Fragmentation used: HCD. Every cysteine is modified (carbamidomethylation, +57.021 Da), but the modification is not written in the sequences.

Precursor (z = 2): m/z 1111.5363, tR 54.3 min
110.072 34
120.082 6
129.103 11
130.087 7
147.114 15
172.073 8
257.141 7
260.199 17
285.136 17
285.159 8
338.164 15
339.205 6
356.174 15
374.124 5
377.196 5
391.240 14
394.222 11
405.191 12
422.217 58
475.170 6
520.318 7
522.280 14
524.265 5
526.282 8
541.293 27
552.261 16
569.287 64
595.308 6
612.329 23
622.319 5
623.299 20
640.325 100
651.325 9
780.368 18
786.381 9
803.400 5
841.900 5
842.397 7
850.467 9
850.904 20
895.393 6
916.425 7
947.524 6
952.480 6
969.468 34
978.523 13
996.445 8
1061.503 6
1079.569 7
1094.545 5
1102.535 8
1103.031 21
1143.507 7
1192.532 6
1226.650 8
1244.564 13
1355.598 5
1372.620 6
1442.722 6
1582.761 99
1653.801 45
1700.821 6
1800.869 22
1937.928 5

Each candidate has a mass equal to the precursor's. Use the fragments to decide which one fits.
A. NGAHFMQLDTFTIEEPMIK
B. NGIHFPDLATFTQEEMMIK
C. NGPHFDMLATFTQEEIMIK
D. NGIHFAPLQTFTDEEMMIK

Which one? D, NGIHFAPLQTFTDEEMMIK. How many b and y ions match? 5 for A, 19 for B, 5 for C and 29 for D.

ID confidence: 99%
Annotation:
110.072	imm H
120.082	imm F
129.103	y1-H2O
130.087	y1-NH3
147.114	y1
172.073	b2
257.141	int. HF-CO
260.199	y2
285.136	int. HF
285.159	b3
339.205	int. PLQ
356.174	int. HFA
374.124	int. DEE
391.240	y3
394.222	a4
405.191	b4-NH3
422.217	b4
475.170	int. TDEE
522.280	y4
541.293	a5
552.261	b5-NH3
569.287	b5
612.329	a6
622.319	b6-H2O
623.299	b6-NH3
640.325	b6
651.325	y5
780.368	y6
786.381	b14++
841.900	b15-H2O++
842.397	b15-NH3++
850.467	b8
850.904	b15++
895.393	y7
916.425	b16++
969.468	y16++
978.523	b9
996.445	y8
1079.569	b10
1102.535	p-H2O++
1103.031	p-NH3++
1143.507	y9
1226.650	b11
1244.564	y10
1355.598	y11-NH3
1372.620	y11
1442.722	b13
1582.761	y13
1653.801	y14
1800.869	y15
1937.928	y16